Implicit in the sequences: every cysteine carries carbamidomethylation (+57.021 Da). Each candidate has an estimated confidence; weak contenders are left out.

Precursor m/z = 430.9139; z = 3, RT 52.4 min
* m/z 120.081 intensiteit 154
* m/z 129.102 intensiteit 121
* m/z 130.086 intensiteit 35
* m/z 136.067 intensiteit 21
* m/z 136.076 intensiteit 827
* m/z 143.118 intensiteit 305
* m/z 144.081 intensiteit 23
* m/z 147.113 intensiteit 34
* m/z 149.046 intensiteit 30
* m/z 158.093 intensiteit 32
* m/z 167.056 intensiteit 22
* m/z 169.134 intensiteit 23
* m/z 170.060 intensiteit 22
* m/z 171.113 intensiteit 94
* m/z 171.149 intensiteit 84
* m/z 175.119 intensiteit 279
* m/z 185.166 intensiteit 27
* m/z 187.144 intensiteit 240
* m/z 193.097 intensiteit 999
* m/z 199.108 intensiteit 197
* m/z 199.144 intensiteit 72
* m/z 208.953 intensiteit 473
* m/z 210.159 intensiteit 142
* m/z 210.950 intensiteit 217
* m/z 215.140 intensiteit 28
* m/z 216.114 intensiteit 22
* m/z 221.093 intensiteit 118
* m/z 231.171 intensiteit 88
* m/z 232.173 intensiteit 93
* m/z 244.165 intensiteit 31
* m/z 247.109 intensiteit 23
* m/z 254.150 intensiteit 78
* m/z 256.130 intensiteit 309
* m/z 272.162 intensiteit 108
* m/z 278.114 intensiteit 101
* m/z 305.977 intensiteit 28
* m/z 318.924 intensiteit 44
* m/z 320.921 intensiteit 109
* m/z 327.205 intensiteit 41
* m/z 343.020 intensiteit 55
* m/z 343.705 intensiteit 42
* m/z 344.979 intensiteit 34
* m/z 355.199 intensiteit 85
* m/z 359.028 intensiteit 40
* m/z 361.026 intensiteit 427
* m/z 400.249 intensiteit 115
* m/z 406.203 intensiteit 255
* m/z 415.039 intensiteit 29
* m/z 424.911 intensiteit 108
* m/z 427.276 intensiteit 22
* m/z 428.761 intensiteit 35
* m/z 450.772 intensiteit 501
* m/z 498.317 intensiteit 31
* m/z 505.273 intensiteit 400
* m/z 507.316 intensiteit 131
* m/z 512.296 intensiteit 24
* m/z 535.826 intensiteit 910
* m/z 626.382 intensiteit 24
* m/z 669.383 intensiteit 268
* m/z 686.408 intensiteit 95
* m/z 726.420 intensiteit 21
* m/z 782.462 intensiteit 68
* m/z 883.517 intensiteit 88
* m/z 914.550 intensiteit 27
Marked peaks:
175.119 y1 +R
686.408 y6
343.705 y6 2+
400.249 y7 2+ +I
450.772 y8 2+ +T
507.316 y9 2+ +I
535.826 y10 2+ +G
221.093 b2 +GY
278.114 b3 +G
158.093 y1-NH3
427.276 y3-NH3
498.317 y4-NH3
669.383 y6-NH3
782.462 y7-NH3
883.517 y8-NH3
193.097 a2
424.911 precursor-H2O 3+
143.118 GI-CO internal
171.113 GI internal
187.144 IT-CO internal
215.140 IT internal
254.150 GIT-H2O internal
272.162 GIT internal
136.076 imm(Y)
Best match: GYGITIGNALRR [very strong, 99%]
Modifications: none; Elemental formula: C56H95N19O16; Precursor error: -0.4 ppm; Intensity explained: 59%; Bonds covered: 6 of 11; Organism: Clostridioides difficile; Precursor neutral mass: 1289.720 Da; Residues whose order the peaks leave open: G1-Y2, G7-R11

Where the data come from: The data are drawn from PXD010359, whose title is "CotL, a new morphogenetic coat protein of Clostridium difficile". The material is from Clostridioides difficile 630. Recorded for this sample: strain: 630; material: spores; extract: total spore proteins, urea 8 M. Digestion of the proteins employed trypsin. Mass spectrometer Q Exactive HF, fragmentation HCD.